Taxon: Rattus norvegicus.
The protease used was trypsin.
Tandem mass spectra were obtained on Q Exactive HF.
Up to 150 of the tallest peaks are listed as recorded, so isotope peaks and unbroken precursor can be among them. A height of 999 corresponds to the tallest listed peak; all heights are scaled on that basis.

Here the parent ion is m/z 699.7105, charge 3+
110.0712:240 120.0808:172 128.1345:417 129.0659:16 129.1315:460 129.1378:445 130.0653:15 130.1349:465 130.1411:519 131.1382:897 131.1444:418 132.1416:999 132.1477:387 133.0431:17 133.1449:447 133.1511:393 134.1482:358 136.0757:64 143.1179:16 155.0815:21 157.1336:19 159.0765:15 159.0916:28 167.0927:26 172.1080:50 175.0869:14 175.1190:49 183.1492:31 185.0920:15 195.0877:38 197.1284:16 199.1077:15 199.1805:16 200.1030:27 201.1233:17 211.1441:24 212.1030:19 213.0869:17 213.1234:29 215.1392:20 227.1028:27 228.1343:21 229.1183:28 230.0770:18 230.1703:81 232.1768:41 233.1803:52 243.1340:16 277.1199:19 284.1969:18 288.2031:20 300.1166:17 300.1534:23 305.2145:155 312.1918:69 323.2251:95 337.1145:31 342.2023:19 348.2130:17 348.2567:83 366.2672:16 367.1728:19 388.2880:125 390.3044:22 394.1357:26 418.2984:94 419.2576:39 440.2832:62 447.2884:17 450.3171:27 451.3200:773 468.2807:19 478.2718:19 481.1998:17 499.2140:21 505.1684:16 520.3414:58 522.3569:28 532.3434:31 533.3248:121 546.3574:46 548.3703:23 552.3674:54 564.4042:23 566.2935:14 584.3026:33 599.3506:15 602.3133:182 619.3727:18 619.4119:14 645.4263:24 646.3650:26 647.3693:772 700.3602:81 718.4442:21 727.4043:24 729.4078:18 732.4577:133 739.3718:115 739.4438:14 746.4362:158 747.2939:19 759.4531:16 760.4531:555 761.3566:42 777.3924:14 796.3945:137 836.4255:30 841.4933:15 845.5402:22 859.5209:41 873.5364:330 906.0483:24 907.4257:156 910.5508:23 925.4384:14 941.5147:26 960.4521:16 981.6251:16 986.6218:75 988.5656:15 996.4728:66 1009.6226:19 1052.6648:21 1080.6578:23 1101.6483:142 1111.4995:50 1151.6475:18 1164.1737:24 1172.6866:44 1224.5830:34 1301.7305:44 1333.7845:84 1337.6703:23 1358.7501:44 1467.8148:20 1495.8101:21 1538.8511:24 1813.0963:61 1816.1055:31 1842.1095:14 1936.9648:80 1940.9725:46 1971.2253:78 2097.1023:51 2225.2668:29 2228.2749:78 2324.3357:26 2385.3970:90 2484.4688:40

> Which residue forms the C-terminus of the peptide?
It is lysine (K).

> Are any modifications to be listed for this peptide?
Yes, the peptide carries a TMTpro tag on the N-terminus, trioxidation on C12 and a TMTpro tag on K13.

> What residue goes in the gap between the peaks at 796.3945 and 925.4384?
Peak-to-peak difference 129.0439; matches glutamate (E), residue mass 129.0426.

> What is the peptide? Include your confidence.
  [TMTpro]-LDNILLDAEGHC[Trioxidation]K[TMTpro] - 0.90

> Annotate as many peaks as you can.
451.3200 [y1]; 602.3133 [y2]; 739.3718 [y3]; 796.3945 [y4]; 925.4384 [y5]; 996.4728 [y6]; 1111.4995 [y7]; 1224.5830 [y8]; 1337.6703 [y9]; 418.2984 [b1]; 533.3248 [b2]; 647.3693 [b3]; 760.4531 [b4]; 873.5364 [b5]; 986.6218 [b6]; 1101.6483 [b7]; 1172.6866 [b8]; 1301.7305 [b9]; 1358.7501 [b10]; 1495.8101 [b11]; 584.3026 [y2-18]; 907.4257 [y5-18]; 390.3044 [a1]; 619.3727 [a3]; 732.4577 [a4]; 845.5402 [a5]; 1467.8148 [a11]; 2097.1023 [precursor]; 167.0927 [int(GH-28)]; 195.0877 [int(GH)]; 201.1233 [int(LD-28)]; 228.1343 [int(NI)]; 229.1183 [int(LD)]; 230.0770 [int(DN)]; 300.1534 [int(LDA)]; 342.2023 [int(LLD)]; 110.0712 [Imm-H]; 305.2145 [whole tag]; 128.1345 [reporter]; 129.1315 [reporter]; 129.1378 [reporter]; 130.1349 [reporter]; 130.1411 [reporter]; 131.1382 [reporter]; 131.1444 [reporter]; 132.1416 [reporter]; 132.1477 [reporter]; 133.1449 [reporter]; 133.1511 [reporter]; 134.1482 [reporter]

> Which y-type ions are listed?
y1, y2, y3, y4, y5, y6, y7, y8 and y9.

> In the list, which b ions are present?
b1, b2, b3, b4, b5, b6, b7, b8, b9, b10 and b11.

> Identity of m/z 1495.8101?
It is b11 at m/z 1495.8101: the first 11 residues (LDNILLDAEGH), charge 1+.